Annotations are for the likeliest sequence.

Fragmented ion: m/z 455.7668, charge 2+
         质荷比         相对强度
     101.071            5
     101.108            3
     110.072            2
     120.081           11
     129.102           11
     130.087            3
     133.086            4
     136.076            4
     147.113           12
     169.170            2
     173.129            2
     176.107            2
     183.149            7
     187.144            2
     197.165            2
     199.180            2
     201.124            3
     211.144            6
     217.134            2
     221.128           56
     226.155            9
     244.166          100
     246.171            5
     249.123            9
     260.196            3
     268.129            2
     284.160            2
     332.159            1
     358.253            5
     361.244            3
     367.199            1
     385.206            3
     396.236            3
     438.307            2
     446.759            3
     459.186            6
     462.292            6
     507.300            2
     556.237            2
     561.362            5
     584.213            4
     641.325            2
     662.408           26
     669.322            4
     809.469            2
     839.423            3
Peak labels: 147.113 = y1 +K; 260.196 = y2 +L; 361.244 = y3 +T; 462.292 = y4 +T; 662.408 = y6 +LS; 809.469 = y7 +F; 249.123 = b2 +TF; 129.102 = y1-H2O; 130.087 = y1-NH3; 396.236 = y7-H2O^2; 221.128 = a2; 446.759 = parent-H2O^2; 101.108 = immonium K; 120.081 = immonium F
Peptide call: TFLSTTLK
Estimated probability: 0.99
Modifications: none; Formula: C42H71N9O13; Theoretical neutral mass: 909.5171 Da; Matched intensity: 43%; Bonds covered: 6 of 7; Precursor neutral mass: 909.519 Da; Order not fixed by the main ion series: L3-S4

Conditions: The sample derives from Mus musculus. The sample: material: brain. Proteolytic enzyme: trypsin. Data acquired on Q Exactive.